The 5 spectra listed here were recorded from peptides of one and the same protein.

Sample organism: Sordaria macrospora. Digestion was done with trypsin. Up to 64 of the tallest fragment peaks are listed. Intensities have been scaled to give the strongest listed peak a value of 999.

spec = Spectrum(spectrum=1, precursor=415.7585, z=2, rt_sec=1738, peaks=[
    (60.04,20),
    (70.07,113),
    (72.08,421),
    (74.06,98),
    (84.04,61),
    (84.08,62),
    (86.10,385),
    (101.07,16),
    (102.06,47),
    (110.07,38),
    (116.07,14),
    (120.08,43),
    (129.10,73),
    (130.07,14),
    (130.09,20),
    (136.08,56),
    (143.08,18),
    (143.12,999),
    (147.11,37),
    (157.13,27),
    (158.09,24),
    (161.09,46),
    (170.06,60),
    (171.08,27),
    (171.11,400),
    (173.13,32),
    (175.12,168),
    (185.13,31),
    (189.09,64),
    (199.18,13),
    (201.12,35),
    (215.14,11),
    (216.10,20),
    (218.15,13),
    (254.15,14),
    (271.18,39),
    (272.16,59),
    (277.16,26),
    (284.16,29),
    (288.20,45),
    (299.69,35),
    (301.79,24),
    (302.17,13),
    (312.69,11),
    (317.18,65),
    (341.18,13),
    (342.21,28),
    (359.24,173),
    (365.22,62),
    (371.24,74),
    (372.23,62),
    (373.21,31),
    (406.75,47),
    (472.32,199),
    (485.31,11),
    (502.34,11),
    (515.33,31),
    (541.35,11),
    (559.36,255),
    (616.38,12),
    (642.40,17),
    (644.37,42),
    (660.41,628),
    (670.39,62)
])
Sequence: AVTSLALR (0.99)
Fragment ions:
143.12 → a2
660.41 → y6
72.08 → Imm-V
171.11 → b2
86.10 → Imm-L/I
559.36 → y5
472.32 → y4
359.24 → y3
175.12 → y1
74.06 → Imm-T
371.24 → y7-H2O 2+
189.09 → TS internal
272.16 → b3
406.75 → precursor-H2O 2+
161.09 → TS-CO internal
288.20 → y2
271.18 → y2-NH3
201.12 → VT internal
173.13 → VT-CO internal
373.21 → TSLA internal
185.13 → LA internal
284.16 → TSL-H2O internal
342.21 → y3-NH3
157.13 → LA-CO internal
171.08 → TS-H2O internal
158.09 → y1-NH3
60.04 → Imm-S
642.40 → y6-H2O
254.15 → b3-H2O
341.18 → b4-H2O
302.17 → TSL internal
541.35 → y5-H2O

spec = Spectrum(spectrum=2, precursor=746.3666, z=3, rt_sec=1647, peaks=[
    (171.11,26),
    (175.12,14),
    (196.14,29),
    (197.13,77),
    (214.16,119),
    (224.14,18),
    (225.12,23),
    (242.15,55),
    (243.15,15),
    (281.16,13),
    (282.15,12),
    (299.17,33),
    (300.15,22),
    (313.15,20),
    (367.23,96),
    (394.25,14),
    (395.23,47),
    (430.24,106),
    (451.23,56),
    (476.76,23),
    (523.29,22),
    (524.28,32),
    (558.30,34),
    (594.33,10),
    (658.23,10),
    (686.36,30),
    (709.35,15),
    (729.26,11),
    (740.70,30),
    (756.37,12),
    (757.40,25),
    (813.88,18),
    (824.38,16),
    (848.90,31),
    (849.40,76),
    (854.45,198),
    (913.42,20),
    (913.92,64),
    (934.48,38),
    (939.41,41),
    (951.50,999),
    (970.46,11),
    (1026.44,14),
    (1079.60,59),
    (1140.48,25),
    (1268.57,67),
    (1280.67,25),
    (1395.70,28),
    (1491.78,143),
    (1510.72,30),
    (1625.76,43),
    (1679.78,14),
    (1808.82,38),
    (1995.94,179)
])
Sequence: QLGLEADDDSNKPPAQQPGTR (0.99)
Fragment ions:
951.50 → y9
854.45 → y8
1995.94 → y19
214.16 → a2
430.24 → y4
1268.57 → b12-H2O
1079.60 → y10
242.15 → b2
395.23 → b4-NH3
1625.76 → y15
939.41 → b9-H2O
934.48 → y9-NH3
1808.82 → y17-NH3
558.30 → y5
299.17 → b3
524.28 → b5-NH3
848.90 → y16 2+
1510.72 → y14
686.36 → y6
740.70 → precursor-NH3 3+
1395.70 → y13
171.11 → LG internal
757.40 → y7
1140.48 → b11-H2O
1280.67 → y12
225.12 → b2-NH3
523.29 → b5-H2O
913.42 → y17 2+
224.14 → b2-H2O
824.38 → b8-H2O
243.15 → NK internal
709.35 → b7-H2O
175.12 → y1
1679.78 → b16
394.25 → b4-H2O
1026.44 → b10-H2O
281.16 → b3-H2O
282.15 → b3-NH3
594.33 → b6-H2O

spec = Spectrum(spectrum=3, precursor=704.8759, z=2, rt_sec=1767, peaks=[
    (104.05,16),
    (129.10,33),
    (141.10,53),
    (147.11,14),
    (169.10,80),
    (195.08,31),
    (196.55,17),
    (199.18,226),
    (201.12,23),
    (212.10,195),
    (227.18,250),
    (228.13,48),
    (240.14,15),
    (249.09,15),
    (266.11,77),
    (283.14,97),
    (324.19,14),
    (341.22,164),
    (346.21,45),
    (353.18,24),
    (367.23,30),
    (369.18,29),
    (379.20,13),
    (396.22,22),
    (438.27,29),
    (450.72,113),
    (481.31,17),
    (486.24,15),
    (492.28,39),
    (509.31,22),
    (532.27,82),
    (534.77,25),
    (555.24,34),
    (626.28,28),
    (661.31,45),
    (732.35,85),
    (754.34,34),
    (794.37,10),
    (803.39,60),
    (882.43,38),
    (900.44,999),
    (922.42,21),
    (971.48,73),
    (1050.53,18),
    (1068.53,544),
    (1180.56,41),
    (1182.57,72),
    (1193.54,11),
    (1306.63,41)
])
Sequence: LLNPAPAAEGEAGAK (0.99)
Fragment ions:
900.44 → y10
1068.53 → y12
227.18 → b2
199.18 → a2
212.10 → NP internal
341.22 → b3
450.72 → y10 2+
283.14 → NPA internal
732.35 → y8
532.27 → y6
169.10 → PA internal
971.48 → y11
1182.57 → y13
803.39 → y9
141.10 → PA-CO internal
228.13 → LN internal
346.21 → y4
661.31 → y7
492.28 → b5-NH3
882.43 → y10-H2O
555.24 → PAAEGE internal
129.10 → y1-H2O
438.27 → b4
369.18 → PAAE internal
534.77 → y12 2+
201.12 → y2-NH3
509.31 → b5
396.22 → LNPA internal
1050.53 → y12-H2O
481.31 → a5
240.14 → APA internal
486.24 → y11 2+
324.19 → b3-NH3
147.11 → y1

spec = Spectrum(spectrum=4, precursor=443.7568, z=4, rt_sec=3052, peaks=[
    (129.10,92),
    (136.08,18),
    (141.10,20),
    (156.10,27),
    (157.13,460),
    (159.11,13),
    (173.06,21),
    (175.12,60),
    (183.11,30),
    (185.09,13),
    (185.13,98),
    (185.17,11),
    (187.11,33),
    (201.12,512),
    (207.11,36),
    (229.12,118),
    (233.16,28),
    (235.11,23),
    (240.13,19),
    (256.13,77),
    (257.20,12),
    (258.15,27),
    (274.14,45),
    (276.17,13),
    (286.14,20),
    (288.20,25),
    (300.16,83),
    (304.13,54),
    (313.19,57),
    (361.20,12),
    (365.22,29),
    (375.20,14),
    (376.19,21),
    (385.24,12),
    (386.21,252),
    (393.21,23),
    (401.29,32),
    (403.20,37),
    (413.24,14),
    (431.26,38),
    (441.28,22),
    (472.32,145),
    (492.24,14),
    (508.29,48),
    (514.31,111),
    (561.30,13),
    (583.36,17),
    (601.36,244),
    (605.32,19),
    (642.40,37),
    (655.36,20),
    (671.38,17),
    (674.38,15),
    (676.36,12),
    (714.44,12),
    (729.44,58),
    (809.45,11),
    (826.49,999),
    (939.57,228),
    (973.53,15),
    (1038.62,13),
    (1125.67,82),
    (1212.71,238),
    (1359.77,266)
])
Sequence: AIDIFSSVLPSKKPGGR (0.99)
Fragment ions:
826.49 → y8
201.12 → ID-CO internal
157.13 → a2
1359.77 → y13
386.21 → y4
1212.71 → y12
939.57 → y9
229.12 → ID internal
514.31 → y5
185.13 → b2
300.16 → b3
1125.67 → y11
256.13 → SSV-H2O internal
175.12 → y1
729.44 → y7
313.19 → PSK internal
274.14 → SSV internal
642.40 → y6
207.11 → FS-CO internal
187.11 → SV internal
365.22 → y7 2+
235.11 → FS internal
441.28 → PSKK internal
376.19 → DIF internal
671.38 → y13-H2O 2+
413.24 → b4
185.09 → PS internal
159.11 → SV-CO internal
276.17 → y8 3+
257.20 → KK internal
385.24 → a4
Probably mixed in: LNKPSIALMWR, charge 3, m/z 443.59; its peaks: y2 361.20, y3 492.24, y4 605.32, y5 676.36, y8 973.53

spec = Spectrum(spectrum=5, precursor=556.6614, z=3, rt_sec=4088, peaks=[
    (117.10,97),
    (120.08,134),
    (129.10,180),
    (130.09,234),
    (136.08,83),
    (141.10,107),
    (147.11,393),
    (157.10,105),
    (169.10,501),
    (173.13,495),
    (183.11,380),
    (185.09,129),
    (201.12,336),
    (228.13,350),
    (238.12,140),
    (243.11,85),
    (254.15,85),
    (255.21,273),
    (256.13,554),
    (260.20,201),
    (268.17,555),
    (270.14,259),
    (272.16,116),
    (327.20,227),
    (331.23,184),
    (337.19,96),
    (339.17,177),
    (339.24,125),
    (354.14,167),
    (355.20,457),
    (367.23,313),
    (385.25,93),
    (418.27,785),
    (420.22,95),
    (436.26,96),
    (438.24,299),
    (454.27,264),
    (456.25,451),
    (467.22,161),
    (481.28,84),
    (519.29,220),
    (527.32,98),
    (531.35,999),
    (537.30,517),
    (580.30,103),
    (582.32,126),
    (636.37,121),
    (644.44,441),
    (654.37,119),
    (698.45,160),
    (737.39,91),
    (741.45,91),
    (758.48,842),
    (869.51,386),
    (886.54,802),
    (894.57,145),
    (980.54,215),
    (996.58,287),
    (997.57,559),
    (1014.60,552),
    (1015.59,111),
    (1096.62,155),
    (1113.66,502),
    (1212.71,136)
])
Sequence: VTSPAVVQQNLLSAIK (0.99)
Fragment ions:
531.35 → y5
758.48 → y7
886.54 → y8
418.27 → y4
997.57 → y9-NH3
268.17 → PAV internal
256.13 → SPA internal
1014.60 → y9
537.30 → b6-H2O
1113.66 → y10
169.10 → PA internal
173.13 → a2
355.20 → SPAV internal
456.25 → b5
644.44 → y6
147.11 → y1
869.51 → y8-NH3
183.11 → b2-H2O
228.13 → VQ internal
201.12 → b2
367.23 → PAVV internal
438.24 → b5-H2O
996.58 → y9-H2O
270.14 → b3-H2O
130.09 → y1-NH3
327.20 → VVQ internal
260.20 → y2
331.23 → y3
129.10 → y1-H2O
238.12 → SPA-H2O internal
185.09 → SP internal
636.37 → b7-H2O
272.16 → LSA internal
141.10 → PA-CO internal
157.10 → SP-CO internal
385.25 → LLSA internal
741.45 → y7-NH3
243.11 → QN internal
254.15 → LSA-H2O internal

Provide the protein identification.
Sacsin/Nov domain-containing protein (SMACR_02656, A0A8S9A0A3).